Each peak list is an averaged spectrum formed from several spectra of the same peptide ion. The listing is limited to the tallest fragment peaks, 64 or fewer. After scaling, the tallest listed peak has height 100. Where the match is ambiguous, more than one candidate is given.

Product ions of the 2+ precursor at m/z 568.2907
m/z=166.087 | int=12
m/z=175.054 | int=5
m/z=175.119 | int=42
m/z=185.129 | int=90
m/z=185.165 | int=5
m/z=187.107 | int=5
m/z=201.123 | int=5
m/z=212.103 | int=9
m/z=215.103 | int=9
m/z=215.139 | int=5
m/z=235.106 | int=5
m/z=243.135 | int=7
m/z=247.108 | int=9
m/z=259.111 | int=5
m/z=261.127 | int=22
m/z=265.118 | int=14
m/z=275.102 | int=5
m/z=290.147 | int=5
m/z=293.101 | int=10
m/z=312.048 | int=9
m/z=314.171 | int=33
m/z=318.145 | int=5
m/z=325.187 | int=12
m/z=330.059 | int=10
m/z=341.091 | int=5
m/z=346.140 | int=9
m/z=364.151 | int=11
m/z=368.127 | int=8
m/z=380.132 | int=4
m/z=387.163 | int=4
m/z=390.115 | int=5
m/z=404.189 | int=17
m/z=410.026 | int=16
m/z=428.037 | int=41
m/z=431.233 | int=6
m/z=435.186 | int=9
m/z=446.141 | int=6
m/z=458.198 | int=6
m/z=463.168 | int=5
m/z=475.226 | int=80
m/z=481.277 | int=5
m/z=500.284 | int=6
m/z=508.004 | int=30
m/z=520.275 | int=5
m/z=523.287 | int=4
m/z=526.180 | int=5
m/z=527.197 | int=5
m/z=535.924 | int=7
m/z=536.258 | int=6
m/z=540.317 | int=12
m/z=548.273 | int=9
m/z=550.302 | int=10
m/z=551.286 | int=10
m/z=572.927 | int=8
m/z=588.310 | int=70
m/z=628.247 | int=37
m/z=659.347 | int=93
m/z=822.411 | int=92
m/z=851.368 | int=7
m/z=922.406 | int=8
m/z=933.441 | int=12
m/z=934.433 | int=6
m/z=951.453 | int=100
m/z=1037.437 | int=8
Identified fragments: y1 at 175.119 | b2 at 185.129 | internal IE-CO at 215.139 | internal YA at 235.106 | internal IE at 243.135 | y2 at 290.147 | b3 at 314.171 | internal EYA-H2O at 346.140 | internal EYA at 364.151 | y3-NH3 at 387.163 | y3 at 404.189 | y4-NH3 at 458.198 | y4 at 475.226 | a5 at 520.275 | b5 at 548.273 | y5 at 588.310 | y6 at 659.347 | y7 at 822.411 | y8-H2O at 933.441 | y8-NH3 at 934.433 | y8 at 951.453
Matches:
1. AIEYAIANDR: 99%
Modified residues: none; Calculated mass: 1134.5669 Da; Explained intensity: 62%; Bonds covered: 8 of 9; Protein: Isocitrate dehydrogenase [NADP] (icd, P08200); Residues: 213-222; Residues whose order the peaks leave open: A1-I2

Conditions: In terms of species, the sample is from Escherichia coli. The method of fragmentation was HCD.